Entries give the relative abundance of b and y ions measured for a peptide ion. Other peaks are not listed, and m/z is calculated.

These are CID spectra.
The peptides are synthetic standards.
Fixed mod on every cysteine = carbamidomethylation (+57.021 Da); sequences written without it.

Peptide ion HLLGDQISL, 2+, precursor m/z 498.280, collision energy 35
[211.132, 1%] <b4++>
[219.134, 37%] <y2>
[268.645, 2%] <b5++>
[332.218, 4%] <y3>
[364.234, 2%] <b3>
[389.216, 15%] <b7++>
[421.256, 1%] <b4>
[432.732, 100%] <b8++>
[460.277, 2%] <y4>
[536.283, 2%] <b5>
[632.325, 2%] <y6>
[664.341, 11%] <b6>
[745.409, 2%] <y7>
[777.425, 68%] <b7>
[864.457, 21%] <b8>

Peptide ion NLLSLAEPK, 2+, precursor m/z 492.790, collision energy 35
[228.134, 29%] <b2>
[244.166, 10%] <y2>
[322.684, 1%] <y6++>
[341.218, 31%] <b3>
[373.208, 19%] <y3>
[428.250, 6%] <b4>
[435.768, 2%] <y8++>
[444.245, 12%] <y4>
[541.334, 3%] <b5>
[557.329, 8%] <y5>
[612.372, 14%] <b6>
[644.361, 60%] <y6>
[741.414, 8%] <b7>
[757.445, 100%] <y7>

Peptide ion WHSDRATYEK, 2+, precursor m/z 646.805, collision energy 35
[276.155, 8%] <y2>
[324.146, 63%] <b2>
[411.178, 6%] <b3>
[439.219, 12%] <y3>
[509.230, 13%] <b8++>
[526.204, 21%] <b4>
[540.266, 6%] <y4>
[553.765, 69%] <y9++>
[573.752, 85%] <b9++>
[611.304, 6%] <y5>
[682.306, 4%] <b5>
[753.343, 6%] <b6>
[767.405, 46%] <y6>
[854.390, 8%] <b7>
[882.432, 12%] <y7>
[969.464, 100%] <y8>
[1017.454, 23%] <b8>
[1106.522, 6%] <y9>
[1146.496, 48%] <b9>

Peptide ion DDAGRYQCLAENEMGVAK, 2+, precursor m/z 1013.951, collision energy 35
[374.240, 3%] <y4>
[474.726, 1%] <y9++>
[505.280, 7%] <y5>
[515.221, 2%] <b5>
[575.751, 1%] <b10++>
[634.323, 2%] <y6>
[678.284, 2%] <b6>
[697.294, 2%] <b12++>
[748.366, 8%] <y7>
[761.815, 6%] <b13++>
[806.343, 5%] <b7>
[827.335, 1%] <b14++>
[834.895, 2%] <y14++>
[855.846, 5%] <b15++>
[863.406, 1%] <y15++>
[877.408, 5%] <y8>
[898.925, 100%] <y16++>
[905.380, 3%] <b16++>
[940.899, 2%] <b17++>
[948.445, 8%] <y9>
[956.438, 35%] <y17++>
[966.373, 3%] <b8>
[1061.530, 2%] <y10>
[1079.458, 8%] <b9>
[1150.495, 10%] <b10>
[1221.560, 3%] <y11>
[1279.537, 10%] <b11>
[1349.619, 1%] <y12>
[1393.580, 5%] <b12>
[1512.682, 2%] <y13>
[1522.623, 8%] <b13>
[1653.663, 4%] <b14>
[1710.685, 2%] <b15>
[1809.753, 7%] <b16>
[1880.790, 3%] <b17>

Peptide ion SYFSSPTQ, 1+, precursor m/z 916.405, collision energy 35
[345.177, 100%] <y3>
[398.171, 4%] <b3>
[432.209, 13%] <y4>
[519.241, 12%] <y5>
[572.235, 10%] <b5>
[666.309, 29%] <y6>
[669.288, 2%] <b6>
[770.336, 16%] <b7>

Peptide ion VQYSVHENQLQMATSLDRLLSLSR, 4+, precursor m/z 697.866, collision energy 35
[228.134, 2%] <b2>
[422.772, 1%] <y7++>
[462.267, 1%] <y4>
[536.827, 2%] <y9++>
[543.254, 5%] <b9++>
[568.654, 1%] <y15+++>
[577.298, 1%] <b5>
[580.343, 3%] <y10++>
[599.796, 6%] <b10++>
[611.340, 1%] <y16+++>
[630.867, 9%] <y11++>
[663.826, 5%] <b11++>
[666.386, 13%] <y12++>
[688.435, 5%] <y6>
[729.346, 3%] <b12++>
[731.906, 17%] <y13++>
[738.055, 3%] <y19+++>
[738.704, 3%] <b19+++>
[764.864, 2%] <b13++>
[771.078, 2%] <y20+++>
[795.935, 20%] <y14++>
[800.088, 6%] <y21+++>
[805.409, 1%] <b21+++>
[843.400, 2%] <b7>
[844.536, 1%] <y7>
[852.477, 5%] <y15++>
[854.443, 100%] <y22+++>
[858.904, 2%] <b15++>
[897.129, 6%] <y23+++>
[916.507, 2%] <y16++>
[973.528, 2%] <y17++>
[1085.501, 1%] <b9>
[1107.552, 1%] <b19++>

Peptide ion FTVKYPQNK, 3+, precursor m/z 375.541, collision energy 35
[243.637, 3%] <y4++>
[249.123, 13%] <b2>
[320.179, 1%] <b5++>
[325.169, 1%] <y5++>
[389.214, 10%] <y3>
[438.751, 100%] <y7++>
[486.267, 6%] <y4>
[489.274, 32%] <y8++>
[489.756, 23%] <b8++>
[649.330, 8%] <y5>

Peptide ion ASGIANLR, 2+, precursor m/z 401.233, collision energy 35
[159.076, 22%] <b2>
[175.119, 39%] <y1>
[216.098, 3%] <b3>
[288.203, 9%] <y2>
[293.687, 2%] <y5++>
[322.198, 12%] <y6++>
[329.182, 42%] <b4>
[365.714, 33%] <y7++>
[473.283, 100%] <y4>
[514.262, 4%] <b6>
[586.367, 7%] <y5>
[627.346, 2%] <b7>
[643.389, 50%] <y6>
[730.421, 1%] <y7>

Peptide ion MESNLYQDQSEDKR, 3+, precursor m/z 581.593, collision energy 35
[261.090, 8%] <b2>
[303.214, 6%] <y2>
[381.691, 1%] <y6++>
[503.233, 2%] <y8++>
[575.249, 6%] <b5>
[641.307, 4%] <y10++>
[698.329, 7%] <y11++>
[741.845, 100%] <y12++>
[806.366, 38%] <y13++>
[866.371, 1%] <b7>
[877.401, 1%] <y7>